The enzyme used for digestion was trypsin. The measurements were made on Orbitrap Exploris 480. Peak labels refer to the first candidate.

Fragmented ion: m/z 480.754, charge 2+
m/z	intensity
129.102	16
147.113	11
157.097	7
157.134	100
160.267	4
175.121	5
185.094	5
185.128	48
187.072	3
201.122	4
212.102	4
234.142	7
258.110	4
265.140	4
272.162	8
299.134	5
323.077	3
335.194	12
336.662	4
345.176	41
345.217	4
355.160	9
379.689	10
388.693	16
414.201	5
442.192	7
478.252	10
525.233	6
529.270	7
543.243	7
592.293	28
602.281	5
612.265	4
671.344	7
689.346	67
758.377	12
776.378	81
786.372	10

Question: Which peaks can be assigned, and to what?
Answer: 147.113 y1, 234.142 y2, 335.194 y3, 478.252 y4, 592.293 y5, 689.346 y6, 345.176 y6++, 776.378 y7, 388.693 y7++, 185.128 b2, 272.162 b3, 129.102 y1-H2O, 336.662 y6-NH3++, 379.689 y7-H2O++, 157.134 a2, 157.097 internal SP-CO, 185.094 internal SP, 201.122 internal LS, 212.102 internal PN, 258.110 internal NE[+14.0157], 299.134 internal SPN, 355.160 internal PNE[+14.0157], 442.192 internal SPNE[+14.0157], 543.243 internal PNE[+14.0157]TS

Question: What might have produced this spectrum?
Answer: ALSPNE[+14.0157]TSK (90%)

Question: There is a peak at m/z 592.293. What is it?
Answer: m/z 592.293 is assigned as y5, that is, the last 5 residues (NETSK), charge 1+.

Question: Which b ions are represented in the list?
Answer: b2 and b3.

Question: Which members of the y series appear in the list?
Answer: y1, y2, y3, y4, y5, y6 and y7.

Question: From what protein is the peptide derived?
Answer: Small ribosomal subunit protein uS2m (MRP4, P32902), residues 305 to 313.